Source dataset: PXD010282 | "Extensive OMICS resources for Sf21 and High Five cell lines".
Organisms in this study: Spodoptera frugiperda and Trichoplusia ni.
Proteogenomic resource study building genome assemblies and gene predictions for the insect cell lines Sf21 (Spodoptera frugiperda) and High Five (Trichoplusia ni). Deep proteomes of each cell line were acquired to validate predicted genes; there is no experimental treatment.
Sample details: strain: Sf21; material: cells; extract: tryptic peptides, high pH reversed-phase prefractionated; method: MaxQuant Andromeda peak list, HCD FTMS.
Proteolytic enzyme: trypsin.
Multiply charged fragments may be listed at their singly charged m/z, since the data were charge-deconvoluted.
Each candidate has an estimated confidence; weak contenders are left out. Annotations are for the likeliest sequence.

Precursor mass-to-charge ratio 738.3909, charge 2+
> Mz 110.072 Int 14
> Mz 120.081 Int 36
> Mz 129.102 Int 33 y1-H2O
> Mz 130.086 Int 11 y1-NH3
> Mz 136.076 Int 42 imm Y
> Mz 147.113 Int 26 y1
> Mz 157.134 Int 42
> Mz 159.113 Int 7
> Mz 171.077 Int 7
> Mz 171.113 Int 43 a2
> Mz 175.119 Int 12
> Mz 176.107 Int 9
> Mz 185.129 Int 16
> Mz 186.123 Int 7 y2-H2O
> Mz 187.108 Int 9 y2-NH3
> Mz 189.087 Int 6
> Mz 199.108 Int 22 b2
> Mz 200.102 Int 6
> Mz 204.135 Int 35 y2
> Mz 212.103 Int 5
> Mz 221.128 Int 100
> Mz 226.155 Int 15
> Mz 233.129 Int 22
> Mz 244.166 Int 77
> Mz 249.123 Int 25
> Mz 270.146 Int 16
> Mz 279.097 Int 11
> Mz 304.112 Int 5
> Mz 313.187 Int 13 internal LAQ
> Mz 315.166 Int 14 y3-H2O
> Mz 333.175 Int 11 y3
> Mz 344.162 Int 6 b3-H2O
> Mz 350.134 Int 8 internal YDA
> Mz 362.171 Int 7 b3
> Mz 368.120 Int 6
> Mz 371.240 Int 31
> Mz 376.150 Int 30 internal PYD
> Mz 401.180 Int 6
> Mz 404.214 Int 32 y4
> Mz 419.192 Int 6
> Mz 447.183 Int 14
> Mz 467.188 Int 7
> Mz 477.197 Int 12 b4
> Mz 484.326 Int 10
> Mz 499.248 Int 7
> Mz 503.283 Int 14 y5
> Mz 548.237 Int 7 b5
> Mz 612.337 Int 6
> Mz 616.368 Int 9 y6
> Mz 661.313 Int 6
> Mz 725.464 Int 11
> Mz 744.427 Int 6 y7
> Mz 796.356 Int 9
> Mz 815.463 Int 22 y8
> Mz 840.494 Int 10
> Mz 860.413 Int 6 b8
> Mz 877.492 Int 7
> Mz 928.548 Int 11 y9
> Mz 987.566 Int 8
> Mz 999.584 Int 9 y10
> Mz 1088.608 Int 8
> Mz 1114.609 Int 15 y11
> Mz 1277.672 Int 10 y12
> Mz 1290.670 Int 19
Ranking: {"TPYDALAQLVAEGK": "near certain, 99%"}
Formula: C66H106N16O22; Calculated mass: 1474.7668 Da; Mass error: +0.3 ppm; Matched intensity: 44%; Cleavages seen: 12 of 13; Observed mass: 1474.767 Da; Order not shown by the fragments: T1-P2